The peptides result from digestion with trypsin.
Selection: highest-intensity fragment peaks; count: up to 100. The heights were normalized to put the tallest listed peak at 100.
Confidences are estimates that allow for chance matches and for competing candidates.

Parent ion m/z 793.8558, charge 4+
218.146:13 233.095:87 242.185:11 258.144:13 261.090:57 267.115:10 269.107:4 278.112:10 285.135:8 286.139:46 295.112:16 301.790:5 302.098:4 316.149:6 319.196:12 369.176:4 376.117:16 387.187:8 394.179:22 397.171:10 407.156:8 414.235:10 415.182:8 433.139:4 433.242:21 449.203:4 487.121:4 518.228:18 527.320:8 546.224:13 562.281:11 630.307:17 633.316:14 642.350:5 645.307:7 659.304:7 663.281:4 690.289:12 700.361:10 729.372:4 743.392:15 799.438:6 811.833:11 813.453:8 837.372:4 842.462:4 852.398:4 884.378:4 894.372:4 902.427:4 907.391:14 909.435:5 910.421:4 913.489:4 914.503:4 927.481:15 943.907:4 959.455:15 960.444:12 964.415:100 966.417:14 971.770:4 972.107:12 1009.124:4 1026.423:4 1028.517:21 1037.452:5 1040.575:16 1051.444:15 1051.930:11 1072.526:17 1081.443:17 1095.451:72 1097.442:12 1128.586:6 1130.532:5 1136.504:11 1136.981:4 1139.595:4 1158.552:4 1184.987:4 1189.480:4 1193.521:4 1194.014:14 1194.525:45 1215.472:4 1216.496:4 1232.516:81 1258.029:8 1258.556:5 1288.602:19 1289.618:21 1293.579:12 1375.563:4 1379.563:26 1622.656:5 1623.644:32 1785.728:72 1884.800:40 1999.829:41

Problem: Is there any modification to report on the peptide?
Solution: Yes, namely carbamidomethylation on C22.

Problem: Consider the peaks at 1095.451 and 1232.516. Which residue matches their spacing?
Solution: The gap amounts to 137.065; the matching residue is histidine (H) at residue mass 137.059.

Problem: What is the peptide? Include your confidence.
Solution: MEDGLLKDGLTDVYNEFHMGNC[Carbamidomethyl]AENTAK, 99%

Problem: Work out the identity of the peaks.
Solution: y2 = 218.15; a2 = 233.10; LK internal = 242.19; b2 = 261.09; HM internal = 269.11; YN internal = 278.11; FH internal = 285.14; DGL internal = 286.14; EDG internal = 302.10; TDV internal = 316.15; y3 = 319.20; b3 = 376.12; DGLT internal = 387.19; YNE internal = 407.16; LKDG internal = 414.24; EDGL internal = 415.18; b4 = 433.14; y4 = 433.24; a5 = 518.23; b5 = 546.22; y5 = 562.28; y6 = 633.32; b6 = 659.30; y12^2 = 690.29; y14^2 = 811.83; y15-H2O^2 = 884.38; b8 = 902.43; y8 = 907.39; b9 = 959.46; y9 = 964.42; b10 = 1072.53; y10 = 1095.45; y21-NH3^2 = 1184.99; y21^2 = 1193.52; y11-NH3 = 1215.47; y11 = 1232.52; b12 = 1288.60; y12 = 1379.56; y14 = 1622.66; y15 = 1785.73; y16 = 1884.80; y17 = 1999.83
Likely also present: M[Oxidation]FVLDEADEM[Oxidation]LSR, 2+, precursor 794.35. Ions: b2 = 295.11; b3 = 394.18; y7 = 837.37; y8 = 966.42; y9 = 1081.44; y10 = 1194.53